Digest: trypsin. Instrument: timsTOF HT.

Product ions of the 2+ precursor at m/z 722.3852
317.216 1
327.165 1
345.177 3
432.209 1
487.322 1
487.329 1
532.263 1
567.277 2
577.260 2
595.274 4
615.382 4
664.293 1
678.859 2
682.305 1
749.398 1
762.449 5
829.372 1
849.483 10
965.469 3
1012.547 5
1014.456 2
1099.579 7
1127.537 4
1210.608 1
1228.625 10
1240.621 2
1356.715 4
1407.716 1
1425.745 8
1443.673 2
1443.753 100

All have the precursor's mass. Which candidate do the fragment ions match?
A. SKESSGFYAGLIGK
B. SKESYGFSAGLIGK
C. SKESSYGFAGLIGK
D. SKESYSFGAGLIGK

Candidate D. b and y ions matched in the spectrum: 12 for A, 14 for B, 14 for C and 18 for D.

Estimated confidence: 0.99
Identified fragments: {"317.216": "y3", "327.165": "b3-H2O", "345.177": "b3", "432.209": "b4", "487.322": "y5", "567.277": "a5", "577.260": "b5-H2O", "595.274": "b5", "615.382": "y7", "664.293": "b6-H2O", "678.859": "y13 2+", "682.305": "b6", "762.449": "y8", "829.372": "b7", "849.483": "y9", "1012.547": "y10", "1014.456": "b10", "1099.579": "y11", "1127.537": "b11", "1210.608": "y12-H2O", "1228.625": "y12", "1240.621": "b12", "1356.715": "y13", "1443.753": "precursor"}